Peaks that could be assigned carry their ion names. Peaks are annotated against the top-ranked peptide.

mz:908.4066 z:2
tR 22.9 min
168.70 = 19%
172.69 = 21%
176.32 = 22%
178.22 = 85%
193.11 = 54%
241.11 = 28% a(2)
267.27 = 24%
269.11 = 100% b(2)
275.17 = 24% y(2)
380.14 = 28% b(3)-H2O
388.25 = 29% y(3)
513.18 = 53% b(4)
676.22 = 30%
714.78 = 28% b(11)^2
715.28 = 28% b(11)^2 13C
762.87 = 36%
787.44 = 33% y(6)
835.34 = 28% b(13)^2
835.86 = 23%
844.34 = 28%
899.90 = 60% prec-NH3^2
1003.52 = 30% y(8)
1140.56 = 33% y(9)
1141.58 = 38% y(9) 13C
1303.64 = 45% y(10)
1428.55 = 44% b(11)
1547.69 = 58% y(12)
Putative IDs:
1. HMEDYHTDRQDIQK (almost certain, 99%)
Explained intensity: 67%
Backbone bonds with an ion: 8 of 13
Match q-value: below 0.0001
From protein: Rho guanine nucleotide exchange factor 7 (ARHGEF7, Q14155)
Measured neutral mass: 1814.799 Da
Stretches of unproven order: H1-M2, E3-D4, T7-D8, R9-D11

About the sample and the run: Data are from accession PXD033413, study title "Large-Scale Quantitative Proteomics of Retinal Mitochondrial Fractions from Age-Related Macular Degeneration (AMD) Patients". organism=Homo sapiens. Sample details: material: retinal pigment epithelium, organelle-enriched fraction; clinical group: early AMD (Minnesota Grading System stage 2). The proteins underwent trypsin digestion. Mass spectrometer: Orbitrap Fusion Lumos.